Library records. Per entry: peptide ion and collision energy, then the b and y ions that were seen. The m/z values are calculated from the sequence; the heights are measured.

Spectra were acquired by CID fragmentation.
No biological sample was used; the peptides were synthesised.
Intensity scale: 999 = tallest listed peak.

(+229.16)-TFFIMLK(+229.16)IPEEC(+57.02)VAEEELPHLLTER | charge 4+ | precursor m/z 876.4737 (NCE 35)
```text
pico 384.722 intens. 60 y6^2
pico 405.209 intens. 30 y3
pico 433.248 intens. 90 y7^2
pico 478.286 intens. 10 b2
pico 489.790 intens. 30 y8^2
pico 518.293 intens. 70 y4
pico 554.311 intens. 20 y9^2
pico 618.833 intens. 30 y10^2
pico 625.355 intens. 30 b3
pico 631.377 intens. 90 y5
pico 670.414 intens. 260 b7^2
pico 683.354 intens. 30 y11^2
pico 718.873 intens. 30 y12^2
pico 726.956 intens. 999 b8^2
pico 738.439 intens. 50 b4
pico 768.436 intens. 60 y6
pico 840.004 intens. 90 b10^2
pico 841.110 intens. 50 y19^3
pico 848.422 intens. 40 y14^2
pico 865.489 intens. 579 y7
pico 904.525 intens. 140 b11^2
pico 958.172 intens. 120 b20^3
pico 978.573 intens. 100 y8
pico 982.563 intens. 30 b6
pico 984.541 intens. 180 b12^2
pico 995.867 intens. 90 b21^3
pico 1025.991 intens. 90 y17^2
pico 1034.075 intens. 290 b13^2
pico 1058.226 intens. 20 y24^3
pico 1067.244 intens. 20 b23^3
pico 1069.593 intens. 130 b14^2
pico 1082.533 intens. 10 y18^2
pico 1107.616 intens. 80 y9
pico 1110.259 intens. 70 b24^3
pico 1134.115 intens. 190 b15^2
pico 1198.636 intens. 110 b16^2
pico 1236.658 intens. 60 y10
pico 1261.162 intens. 20 y19^2
pico 1263.157 intens. 390 b17^2
pico 1319.699 intens. 200 b18^2
pico 1339.821 intens. 20 b7
pico 1365.701 intens. 40 y11
pico 1436.738 intens. 40 y12
pico 1452.905 intens. 40 b8
```

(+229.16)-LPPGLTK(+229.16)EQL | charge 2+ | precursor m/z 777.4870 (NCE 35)
```text
pico 343.254 intens. 220 b1
pico 440.307 intens. 10 b2
pico 557.837 intens. 50 y8^2
pico 583.389 intens. 20 b7^2
pico 606.363 intens. 999 y9^2
pico 647.910 intens. 40 b8^2
pico 711.940 intens. 70 b9^2
pico 746.461 intens. 30 y4
pico 847.509 intens. 30 y5
pico 1017.614 intens. 40 y7
pico 1114.667 intens. 50 y8
pico 1211.720 intens. 519 y9
```

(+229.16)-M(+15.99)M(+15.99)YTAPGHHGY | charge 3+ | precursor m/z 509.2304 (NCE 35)
```text
pico 182.081 intens. 10 y1
pico 239.103 intens. 30 y2
pico 334.151 intens. 709 y6^2
pico 369.670 intens. 120 y7^2
pico 376.162 intens. 50 y3
pico 377.206 intens. 50 b1
pico 513.220 intens. 10 y4
pico 524.241 intens. 110 b2
pico 570.242 intens. 60 y5
pico 575.243 intens. 10 y10^2
pico 575.765 intens. 20 b8^2
pico 644.294 intens. 30 b9^2
pico 667.295 intens. 999 y6
pico 672.805 intens. 30 b10^2
pico 687.304 intens. 50 b3
pico 738.332 intens. 230 y7
pico 788.352 intens. 80 b4
pico 839.379 intens. 60 y8
pico 859.389 intens. 230 b5
```

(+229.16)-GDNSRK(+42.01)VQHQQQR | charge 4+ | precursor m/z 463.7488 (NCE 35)
```text
pico 175.119 intens. 90 y1
pico 275.476 intens. 30 y6^3
pico 280.151 intens. 20 y4^2
pico 287.192 intens. 30 b1
pico 303.178 intens. 90 y2
pico 308.498 intens. 10 y7^3
pico 343.528 intens. 40 b7^3
pico 348.680 intens. 120 y5^2
pico 365.200 intens. 30 y8^3
pico 380.201 intens. 100 b5^2
pico 386.214 intens. 380 b8^3
pico 402.219 intens. 579 b2
pico 412.710 intens. 20 y6^2
pico 417.234 intens. 370 y9^3
pico 431.236 intens. 579 y3
pico 431.900 intens. 300 b9^3
pico 446.245 intens. 579 y10^3
pico 465.254 intens. 10 b6^2
pico 474.586 intens. 280 b10^3
pico 484.259 intens. 959 y11^3
pico 514.788 intens. 330 b7^2
pico 516.262 intens. 110 b3
pico 517.273 intens. 160 b11^3
pico 522.601 intens. 100 y12^3
pico 547.297 intens. 130 y8^2
pico 559.295 intens. 609 y4
pico 559.959 intens. 470 b12^3
pico 578.817 intens. 999 b8^2
pico 603.294 intens. 20 b4
pico 625.347 intens. 50 y9^2
pico 647.347 intens. 599 b9^2
pico 668.863 intens. 20 y10^2
pico 696.354 intens. 110 y5
pico 711.376 intens. 50 b10^2
pico 824.412 intens. 10 y6
```

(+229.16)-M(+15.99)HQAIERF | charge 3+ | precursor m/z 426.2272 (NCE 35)
```text
pico 226.119 intens. 27 y3^2
pico 257.636 intens. 162 b2^2
pico 282.661 intens. 27 y4^2
pico 322.187 intens. 999 y2
pico 357.184 intens. 540 b4^2
pico 377.206 intens. 459 b1
pico 382.208 intens. 162 y6^2
pico 413.726 intens. 54 b5^2
pico 450.738 intens. 189 y7^2
pico 451.230 intens. 270 y3
pico 478.247 intens. 27 b6^2
pico 514.265 intens. 621 b2
pico 564.314 intens. 459 y4
pico 635.351 intens. 648 y5
pico 763.410 intens. 54 y6
```

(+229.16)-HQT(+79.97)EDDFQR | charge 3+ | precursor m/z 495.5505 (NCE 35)
```text
pico 175.119 intens. 250 y1
pico 184.118 intens. 40 b1^2
pico 225.627 intens. 20 y3^2
pico 248.147 intens. 450 b2^2
pico 283.140 intens. 10 y4^2
pico 303.178 intens. 150 y2
pico 338.654 intens. 270 b3^2
pico 340.654 intens. 190 y5^2
pico 367.229 intens. 999 b1
pico 403.176 intens. 190 b4^2
pico 405.175 intens. 50 y6^2
pico 450.246 intens. 799 y3
pico 460.689 intens. 989 b5^2
pico 518.203 intens. 619 b6^2
pico 559.711 intens. 170 y8^2
pico 565.273 intens. 639 y4
pico 591.737 intens. 40 b7^2
pico 655.766 intens. 150 b8^2
pico 680.300 intens. 919 y5
pico 805.344 intens. 20 b4
pico 809.342 intens. 430 y6
pico 920.371 intens. 10 b5
pico 990.356 intens. 20 y7
pico 1035.398 intens. 20 b6
pico 1182.467 intens. 10 b7
```

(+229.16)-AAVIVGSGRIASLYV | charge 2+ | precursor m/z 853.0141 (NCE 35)
```text
pico 281.150 intens. 20 y2
pico 301.207 intens. 130 b1
pico 372.244 intens. 240 b2
pico 439.758 intens. 10 y8^2
pico 471.313 intens. 420 b3
pico 481.266 intens. 10 y4
pico 520.824 intens. 100 b9^2
pico 552.303 intens. 20 y5
pico 577.366 intens. 50 b10^2
pico 584.397 intens. 380 b4
pico 612.885 intens. 80 b11^2
pico 617.861 intens. 20 y12^2
pico 656.401 intens. 230 b12^2
pico 665.387 intens. 40 y6
pico 667.396 intens. 30 y13^2
pico 683.465 intens. 300 b5
pico 702.914 intens. 40 y14^2
pico 712.943 intens. 519 b13^2
pico 740.487 intens. 130 b6
pico 794.475 intens. 999 b14^2
pico 821.488 intens. 430 y7
pico 827.519 intens. 70 b7
pico 878.509 intens. 60 y8
pico 884.540 intens. 20 b8
pico 965.541 intens. 80 y9
pico 1022.563 intens. 460 y10
pico 1040.641 intens. 30 b9
pico 1121.631 intens. 390 y11
pico 1153.725 intens. 20 b10
pico 1224.763 intens. 50 b11
pico 1234.715 intens. 370 y12
pico 1311.795 intens. 30 b12
pico 1333.784 intens. 140 y13
pico 1404.821 intens. 160 y14
pico 1424.879 intens. 40 b13
```

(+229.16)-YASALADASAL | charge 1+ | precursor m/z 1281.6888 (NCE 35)
```text
pico 393.234 intens. 40 b1
pico 464.271 intens. 70 b2
pico 551.303 intens. 140 b3
pico 622.340 intens. 250 b4
pico 735.424 intens. 330 b5
pico 806.461 intens. 250 b6
pico 921.488 intens. 999 b7
pico 992.525 intens. 430 b8
pico 1079.557 intens. 410 b9
pico 1150.594 intens. 190 b10
```

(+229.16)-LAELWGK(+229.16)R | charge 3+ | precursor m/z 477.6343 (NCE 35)
```text
pico 175.119 intens. 76 y1
pico 295.203 intens. 33 y3^2
pico 343.254 intens. 43 b1
pico 388.242 intens. 43 y4^2
pico 414.291 intens. 87 b2
pico 444.784 intens. 999 y5^2
pico 509.306 intens. 11 y6^2
pico 543.334 intens. 456 b3
pico 544.824 intens. 217 y7^2
pico 589.398 intens. 22 y3
pico 628.892 intens. 217 b7^2
pico 656.418 intens. 174 b4
pico 775.478 intens. 11 y4
pico 842.497 intens. 22 b5
```

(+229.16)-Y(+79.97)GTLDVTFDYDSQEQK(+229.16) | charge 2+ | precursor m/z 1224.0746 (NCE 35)
```text
pico 376.276 intens. 110 y1
pico 473.200 intens. 80 b1
pico 504.334 intens. 170 y2
pico 530.221 intens. 40 b2
pico 621.296 intens. 10 y8^2
pico 631.269 intens. 60 b3
pico 633.377 intens. 90 y3
pico 744.353 intens. 90 b4
pico 745.354 intens. 60 y10^2
pico 761.435 intens. 100 y4
pico 848.468 intens. 999 y5
pico 852.402 intens. 30 y12^2
pico 859.380 intens. 849 b5
pico 958.448 intens. 240 b6
pico 959.468 intens. 140 y14^2
pico 963.494 intens. 260 y6
pico 1059.496 intens. 90 b7
pico 1126.558 intens. 869 y7
pico 1206.565 intens. 759 b8
pico 1241.585 intens. 190 y8
pico 1321.591 intens. 619 b9
pico 1388.653 intens. 170 y9
pico 1484.655 intens. 80 b10
pico 1489.701 intens. 340 y10
pico 1588.769 intens. 410 y11
pico 1599.682 intens. 470 b11
pico 1686.714 intens. 60 b12
pico 1703.796 intens. 130 y12
pico 1814.772 intens. 30 b13
pico 1816.880 intens. 60 y13
pico 1943.815 intens. 60 b14
pico 1974.949 intens. 40 y15
```

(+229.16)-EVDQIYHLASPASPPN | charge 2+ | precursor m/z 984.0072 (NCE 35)
```text
pico 327.166 intens. 492 y3
pico 359.213 intens. 15 b1
pico 414.198 intens. 75 y4
pico 458.281 intens. 30 b2
pico 485.235 intens. 60 y5
pico 573.308 intens. 298 b3
pico 582.288 intens. 268 y6
pico 614.332 intens. 194 b8^2
pico 649.851 intens. 328 b9^2
pico 669.320 intens. 104 y7
pico 693.367 intens. 432 b10^2
pico 701.367 intens. 104 b4
pico 740.357 intens. 134 y8
pico 741.893 intens. 119 b11^2
pico 777.412 intens. 179 b12^2
pico 814.451 intens. 298 b5
pico 820.928 intens. 492 b13^2
pico 853.441 intens. 45 y9
pico 869.454 intens. 134 b14^2
pico 917.980 intens. 999 b15^2
pico 990.500 intens. 15 y10
pico 1114.573 intens. 268 b7
pico 1153.564 intens. 45 y11
pico 1227.657 intens. 328 b8
pico 1298.694 intens. 477 b9
pico 1385.726 intens. 462 b10
pico 1394.706 intens. 60 y13
pico 1482.779 intens. 30 b11
pico 1553.816 intens. 119 b12
pico 1608.802 intens. 15 y15
pico 1640.848 intens. 403 b13
```

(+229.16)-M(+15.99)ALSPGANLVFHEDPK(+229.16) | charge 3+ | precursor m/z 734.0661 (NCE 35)
```text
pico 376.276 intens. 222 y1
pico 377.206 intens. 74 b1
pico 427.732 intens. 185 y5^2
pico 473.328 intens. 999 y2
pico 501.266 intens. 111 y6^2
pico 561.327 intens. 111 b3
pico 588.355 intens. 185 y3
pico 607.343 intens. 37 y8^2
pico 648.359 intens. 222 b4
pico 664.364 intens. 74 y9^2
pico 717.398 intens. 333 y4
pico 742.400 intens. 74 b12^2
pico 776.920 intens. 74 y12^2
pico 802.433 intens. 74 b6
pico 806.921 intens. 185 b13^2
pico 820.436 intens. 74 y13^2
pico 854.457 intens. 185 y5
pico 864.435 intens. 444 b14^2
pico 873.470 intens. 37 b7
pico 912.496 intens. 74 y15^2
pico 912.961 intens. 111 b15^2
pico 987.513 intens. 74 b8
pico 1001.525 intens. 222 y6
pico 1100.594 intens. 111 y7
pico 1199.666 intens. 111 b10
pico 1346.734 intens. 74 b11
```

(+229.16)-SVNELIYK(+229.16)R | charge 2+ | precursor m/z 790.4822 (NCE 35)
```text
pico 317.202 intens. 227 b1
pico 416.271 intens. 182 b2
pico 461.308 intens. 91 y5^2
pico 525.829 intens. 23 y6^2
pico 530.314 intens. 227 b3
pico 532.377 intens. 136 y2
pico 582.851 intens. 68 y7^2
pico 632.385 intens. 159 y8^2
pico 659.356 intens. 726 b4
pico 695.440 intens. 386 y3
pico 703.426 intens. 772 b8^2
pico 772.440 intens. 999 b5
pico 808.524 intens. 272 y4
pico 885.524 intens. 431 b6
pico 921.608 intens. 659 y5
pico 1048.588 intens. 182 b7
pico 1050.651 intens. 182 y6
pico 1164.694 intens. 386 y7
pico 1263.762 intens. 182 y8
pico 1405.846 intens. 454 b8
```

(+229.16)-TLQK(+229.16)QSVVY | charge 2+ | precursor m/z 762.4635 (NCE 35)
```text
pico 331.218 intens. 30 b1
pico 444.302 intens. 30 b2
pico 465.313 intens. 50 b4^2
pico 529.342 intens. 160 b5^2
pico 572.361 intens. 619 b3
pico 622.392 intens. 969 b7^2
pico 671.927 intens. 999 b8^2
pico 929.618 intens. 20 b4
pico 952.567 intens. 50 y6
pico 1057.677 intens. 20 b5
pico 1080.625 intens. 40 y7
pico 1144.709 intens. 10 b6
pico 1193.709 intens. 50 y8
pico 1243.777 intens. 10 b7
```